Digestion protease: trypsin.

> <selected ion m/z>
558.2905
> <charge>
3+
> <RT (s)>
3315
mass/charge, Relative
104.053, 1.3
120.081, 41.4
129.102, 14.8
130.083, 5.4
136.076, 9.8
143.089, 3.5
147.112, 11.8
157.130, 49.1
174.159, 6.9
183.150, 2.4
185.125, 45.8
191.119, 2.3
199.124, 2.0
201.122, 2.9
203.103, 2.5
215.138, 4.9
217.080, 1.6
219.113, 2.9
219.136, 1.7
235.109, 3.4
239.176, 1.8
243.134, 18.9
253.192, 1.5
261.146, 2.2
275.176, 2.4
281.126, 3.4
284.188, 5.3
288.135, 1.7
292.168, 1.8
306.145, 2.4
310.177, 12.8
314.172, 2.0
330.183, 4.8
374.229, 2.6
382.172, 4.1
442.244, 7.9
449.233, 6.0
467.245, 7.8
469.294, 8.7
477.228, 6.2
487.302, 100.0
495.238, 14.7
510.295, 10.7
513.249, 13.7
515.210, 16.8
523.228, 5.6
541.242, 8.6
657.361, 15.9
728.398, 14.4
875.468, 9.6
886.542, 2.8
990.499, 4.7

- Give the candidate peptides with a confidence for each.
  AIVPSNTDFAFSLYK
ID confidence: high, 99%

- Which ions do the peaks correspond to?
  120.08 → imm F
129.10 → y1-H2O
136.08 → imm Y
147.11 → y1
185.13 → b2
288.14 → int. AFS-H2O
292.17 → y2-H2O
306.15 → int. AFS
310.18 → y2
510.30 → y4
515.21 → int. PSNTD
657.36 → y5
728.40 → y6
875.47 → y7
990.50 → y8

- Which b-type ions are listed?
  b2.

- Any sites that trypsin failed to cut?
  No.

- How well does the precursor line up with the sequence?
  The calculated m/z is 558.2909, so the error is -0.7 ppm.